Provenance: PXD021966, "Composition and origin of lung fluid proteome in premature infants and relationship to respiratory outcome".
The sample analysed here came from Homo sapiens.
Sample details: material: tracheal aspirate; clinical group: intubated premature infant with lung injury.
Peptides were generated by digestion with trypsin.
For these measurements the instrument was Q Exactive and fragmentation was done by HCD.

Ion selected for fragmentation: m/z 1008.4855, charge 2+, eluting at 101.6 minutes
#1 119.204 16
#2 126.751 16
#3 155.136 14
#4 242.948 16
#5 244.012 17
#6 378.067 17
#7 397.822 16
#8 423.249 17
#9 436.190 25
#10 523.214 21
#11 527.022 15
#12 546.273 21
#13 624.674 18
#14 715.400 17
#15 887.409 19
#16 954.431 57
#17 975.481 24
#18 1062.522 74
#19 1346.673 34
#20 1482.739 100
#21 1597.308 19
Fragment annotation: y5 at 546.273, y10 at 975.481, y11 at 1062.522, y14 at 1346.673, b3 at 436.190, b4 at 523.214, b8 at 954.431
Rank 1: [+26.0157]-FFDSFGNLSSASAIMGNPK - 40%
Neutral mass: 2014.956 Da